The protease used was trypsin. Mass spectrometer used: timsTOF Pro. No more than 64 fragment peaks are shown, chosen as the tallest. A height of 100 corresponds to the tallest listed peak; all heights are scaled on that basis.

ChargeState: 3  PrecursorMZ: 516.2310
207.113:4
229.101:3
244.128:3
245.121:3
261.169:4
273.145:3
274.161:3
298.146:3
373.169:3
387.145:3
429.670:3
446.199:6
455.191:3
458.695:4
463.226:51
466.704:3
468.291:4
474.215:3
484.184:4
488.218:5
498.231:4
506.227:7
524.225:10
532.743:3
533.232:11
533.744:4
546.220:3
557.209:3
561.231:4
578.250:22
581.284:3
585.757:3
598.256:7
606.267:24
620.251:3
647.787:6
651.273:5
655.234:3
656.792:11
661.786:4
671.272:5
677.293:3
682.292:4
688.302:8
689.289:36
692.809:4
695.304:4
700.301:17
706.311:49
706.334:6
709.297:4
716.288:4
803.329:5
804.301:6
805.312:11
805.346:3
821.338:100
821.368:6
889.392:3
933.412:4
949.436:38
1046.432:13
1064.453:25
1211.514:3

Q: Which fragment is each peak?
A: 463.226 -> y4, 578.250 -> y5, 706.311 -> y6, 821.338 -> y7, 949.436 -> y8, 1064.453 -> y9, 532.743 -> y9++, 1211.514 -> y10, 606.267 -> y10++, 656.792 -> y11++, 700.301 -> y12++, 598.256 -> b5, 245.121 -> y2-NH3, 446.199 -> y4-NH3, 561.231 -> y5-NH3, 688.302 -> y6-H2O, 689.289 -> y6-NH3, 803.329 -> y7-H2O, 804.301 -> y7-NH3, 466.704 -> y8-NH3++, 1046.432 -> y9-H2O, 524.225 -> y9-NH3++, 647.787 -> y11-H2O++, 207.113 -> a2, 244.128 -> DK internal, 506.227 -> FDKD internal

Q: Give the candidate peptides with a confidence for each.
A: FSTFDKDQDSNSR [99%]

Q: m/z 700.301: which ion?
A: The signal at m/z 700.301 corresponds to y12++, namely the last 12 residues (STFDKDQDSNSR), charge 2+.

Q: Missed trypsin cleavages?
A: Yes, 1; the enzyme did not cut after K6.

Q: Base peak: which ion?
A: You are looking at y7 at m/z 821.338, which corresponds to the last 7 residues (DQDSNSR), charge 1+.